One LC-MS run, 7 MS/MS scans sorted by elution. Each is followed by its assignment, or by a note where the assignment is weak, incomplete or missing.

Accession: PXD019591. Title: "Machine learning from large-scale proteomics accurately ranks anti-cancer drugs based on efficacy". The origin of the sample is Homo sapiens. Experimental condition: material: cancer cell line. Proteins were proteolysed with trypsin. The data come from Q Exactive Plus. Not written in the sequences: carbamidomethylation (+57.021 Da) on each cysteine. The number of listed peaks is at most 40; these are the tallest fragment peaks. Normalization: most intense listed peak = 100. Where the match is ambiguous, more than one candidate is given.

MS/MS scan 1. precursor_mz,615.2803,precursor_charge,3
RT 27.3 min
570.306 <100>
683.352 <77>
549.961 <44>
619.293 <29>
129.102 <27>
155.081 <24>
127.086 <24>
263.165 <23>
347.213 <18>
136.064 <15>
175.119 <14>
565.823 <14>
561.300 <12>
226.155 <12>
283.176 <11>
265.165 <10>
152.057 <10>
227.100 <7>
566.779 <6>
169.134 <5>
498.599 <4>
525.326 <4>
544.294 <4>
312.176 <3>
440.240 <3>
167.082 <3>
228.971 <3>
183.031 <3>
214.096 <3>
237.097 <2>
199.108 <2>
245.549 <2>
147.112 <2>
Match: GPKPEPPGS[Phospho]GS[Phospho]PAPPRR
Match probability: 0.90
Modifications: phosphorylation on S9 and phosphorylation on S11; Theoretical neutral mass: 1842.8179 Da; Backbone bonds with an ion: 5 of 16
Peak annotations: 127.086 = a2; 155.081 = b2; 175.119 = y1; 263.165 = y4²⁺; 265.165 = b3-H2O; 283.176 = b3; 347.213 = y6²⁺; 525.326 = y4; 619.293 = y12-H3PO4²⁺

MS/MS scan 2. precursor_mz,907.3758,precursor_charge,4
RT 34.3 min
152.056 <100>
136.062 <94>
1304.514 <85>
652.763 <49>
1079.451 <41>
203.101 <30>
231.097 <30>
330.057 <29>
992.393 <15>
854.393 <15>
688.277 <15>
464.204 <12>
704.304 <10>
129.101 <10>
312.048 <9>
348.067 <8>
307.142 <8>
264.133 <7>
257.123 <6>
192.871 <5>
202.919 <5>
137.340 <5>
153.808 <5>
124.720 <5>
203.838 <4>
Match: TEESKADS[Phospho]PPPSYPTQQAEQAPNTCECHVCK
Match probability: 0.50
Other possibilities: TEES[Phospho]KADSPPPSYPTQQAEQAPNTCECHVCK (confidence 0.10); none of these (confidence 0.40)
Peak annotations for the leading candidate: 129.101 = y1-H2O; 203.101 = a2; 231.097 = b2; 257.123 = internal QQ; 307.142 = y2; 464.204 = b9-H3PO4²⁺; 652.763 = y10²⁺; 688.277 = y11²⁺; 1079.451 = y18²⁺; 1304.514 = y10

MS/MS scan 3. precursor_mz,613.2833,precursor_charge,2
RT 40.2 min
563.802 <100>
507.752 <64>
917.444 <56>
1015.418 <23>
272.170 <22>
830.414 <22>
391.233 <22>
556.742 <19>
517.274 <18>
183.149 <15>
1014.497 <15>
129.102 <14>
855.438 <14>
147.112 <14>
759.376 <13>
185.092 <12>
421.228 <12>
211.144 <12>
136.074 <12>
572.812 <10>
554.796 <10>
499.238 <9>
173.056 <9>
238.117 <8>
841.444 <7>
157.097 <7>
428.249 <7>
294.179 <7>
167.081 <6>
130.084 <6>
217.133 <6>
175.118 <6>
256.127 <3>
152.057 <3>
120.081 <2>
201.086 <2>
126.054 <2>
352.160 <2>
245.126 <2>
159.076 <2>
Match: LPSANQGS[Phospho]PFK
Match probability: 0.99
Modifications: phosphorylation on S8; Theoretical neutral mass: 1224.5540 Da; Backbone bonds with an ion: 5 of 10
Peak annotations: 120.081 = imm(F); 129.102 = y1-H2O; 130.084 = y1-NH3; 147.112 = y1; 157.097 = internal PS-CO; 159.076 = internal SA; 167.081 = internal PS-H2O; 183.149 = a2; 185.092 = internal PS; 211.144 = b2; 217.133 = internal PF-CO; 238.117 = internal PSA-H2O; 245.126 = internal PF; 256.127 = internal PSA; 294.179 = y2; 391.233 = y3; 507.752 = y10-H3PO4²⁺; 517.274 = y5-H3PO4; 556.742 = y10²⁺; 759.376 = y7-H3PO4; 830.414 = y8-H3PO4; 917.444 = y9-H3PO4; 1014.497 = y10-H3PO4; 1015.418 = y9

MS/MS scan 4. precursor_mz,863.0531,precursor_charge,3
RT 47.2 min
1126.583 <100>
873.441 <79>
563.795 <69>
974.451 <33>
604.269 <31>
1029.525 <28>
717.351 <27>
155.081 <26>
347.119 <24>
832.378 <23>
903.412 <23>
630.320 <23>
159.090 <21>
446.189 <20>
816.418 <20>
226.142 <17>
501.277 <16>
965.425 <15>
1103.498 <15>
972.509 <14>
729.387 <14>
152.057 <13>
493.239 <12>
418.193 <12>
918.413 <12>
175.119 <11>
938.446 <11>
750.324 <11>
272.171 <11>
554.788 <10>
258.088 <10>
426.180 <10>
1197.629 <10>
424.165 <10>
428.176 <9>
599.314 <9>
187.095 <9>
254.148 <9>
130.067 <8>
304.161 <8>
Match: SSGDVPAPCPS[Phospho]PSAAPGVGSVEQTPR
Match probability: 0.85
Other possibilities: SSGDVPAPCPSPS[Phospho]AAPGVGSVEQTPR (confidence 0.10)
Modifications: phosphorylation on S11; Theoretical neutral mass: 2586.1421 Da; Backbone bonds with an ion: 13 of 25
Peak annotations for the leading candidate: 155.081 = internal PG; 175.119 = y1; 254.148 = internal PGV; 258.088 = internal PC; 272.171 = y2; 347.119 = b4; 418.193 = a5; 426.180 = internal PAPC; 428.176 = b5-H2O; 446.189 = b5; 501.277 = y4; 554.788 = y11-H2O²⁺; 563.795 = y11²⁺; 599.314 = y12²⁺; 630.320 = y5; 729.387 = y6; 816.418 = y7; 873.441 = y8; 938.446 = y19-H3PO4²⁺; 972.509 = y9; 1029.525 = y10; 1126.583 = y11; 1197.629 = y12

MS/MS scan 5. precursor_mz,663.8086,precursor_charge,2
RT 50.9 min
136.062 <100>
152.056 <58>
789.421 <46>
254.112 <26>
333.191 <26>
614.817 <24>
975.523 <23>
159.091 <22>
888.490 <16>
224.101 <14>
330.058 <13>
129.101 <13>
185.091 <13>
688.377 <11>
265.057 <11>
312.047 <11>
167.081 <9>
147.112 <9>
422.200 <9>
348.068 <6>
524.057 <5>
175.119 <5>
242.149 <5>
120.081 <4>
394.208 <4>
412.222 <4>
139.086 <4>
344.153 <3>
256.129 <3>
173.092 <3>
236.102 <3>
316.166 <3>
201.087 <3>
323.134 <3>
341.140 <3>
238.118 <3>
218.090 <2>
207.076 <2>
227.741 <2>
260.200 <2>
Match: S[Phospho]PSSVTGNALWK
Match probability: 0.95
Modifications: phosphorylation on S1; Theoretical neutral mass: 1325.6017 Da; Backbone bonds with an ion: 7 of 11
Peak annotations: 129.101 = y1-H2O; 147.112 = y1; 159.091 = imm(W); 167.081 = b2-H3PO4; 185.091 = internal PS; 254.112 = b3-H3PO4; 265.057 = b2; 316.166 = y2-NH3; 333.191 = y2; 341.140 = b4-H3PO4; 344.153 = internal TGNA; 614.817 = p-H3PO4²⁺; 688.377 = y6; 789.421 = y7; 888.490 = y8; 975.523 = y9

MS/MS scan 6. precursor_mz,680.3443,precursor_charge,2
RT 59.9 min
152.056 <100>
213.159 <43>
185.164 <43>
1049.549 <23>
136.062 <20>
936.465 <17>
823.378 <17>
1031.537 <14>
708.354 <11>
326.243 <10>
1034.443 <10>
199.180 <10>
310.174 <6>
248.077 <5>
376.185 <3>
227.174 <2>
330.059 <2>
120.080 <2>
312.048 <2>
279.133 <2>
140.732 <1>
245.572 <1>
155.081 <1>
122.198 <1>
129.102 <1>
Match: IVLLDS[Phospho]SLEYK
Match probability: 0.55
Other possibilities: IVLLDSS[Phospho]LEYK (confidence 0.45)
Peak annotations for the leading candidate: 129.102 = y1-H2O; 185.164 = a2; 199.180 = internal LL-CO; 213.159 = b2; 227.174 = internal LL; 310.174 = y2; 326.243 = b3; 708.354 = y6-H3PO4; 823.378 = y7-H3PO4; 936.465 = y8-H3PO4; 1034.443 = y8; 1049.549 = y9-H3PO4

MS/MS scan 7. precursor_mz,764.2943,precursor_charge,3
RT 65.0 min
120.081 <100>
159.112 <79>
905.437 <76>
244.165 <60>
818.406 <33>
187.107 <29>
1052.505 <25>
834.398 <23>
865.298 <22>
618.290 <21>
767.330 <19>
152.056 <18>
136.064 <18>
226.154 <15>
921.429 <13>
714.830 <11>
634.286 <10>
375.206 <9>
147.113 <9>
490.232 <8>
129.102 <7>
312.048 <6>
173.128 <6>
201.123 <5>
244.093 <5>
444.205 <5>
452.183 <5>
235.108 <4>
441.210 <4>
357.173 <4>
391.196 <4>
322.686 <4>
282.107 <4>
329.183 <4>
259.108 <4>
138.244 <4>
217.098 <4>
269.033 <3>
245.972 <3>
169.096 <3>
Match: SVAS[Phospho]NQS[Phospho]EM[Oxidation]EFSSLQDMPK
Match probability: 0.90
Other possibilities: S[Phospho]VASNQS[Phospho]EM[Oxidation]EFSSLQDMPK (confidence 0.10)
Modifications: phosphorylation on S4, phosphorylation on S7 and oxidation on M9; Theoretical neutral mass: 2289.8572 Da; Backbone bonds with an ion: 9 of 18
Peak annotations for the leading candidate: 120.081 = imm(F); 129.102 = y1-H2O; 147.113 = y1; 159.112 = a2; 169.096 = b2-H2O; 173.128 = internal SL-CO; 187.107 = b2; 201.123 = internal SL; 217.098 = internal FS-H2O; 226.154 = y2-H2O; 235.108 = internal FS; 244.093 = internal QD; 244.165 = y2; 329.183 = internal SLQ; 375.206 = y3; 441.210 = b5-H3PO4; 444.205 = internal SLQD; 490.232 = y4; 618.290 = y5; 818.406 = y7; 865.298 = b8-H3PO4; 905.437 = y8; 1052.505 = y9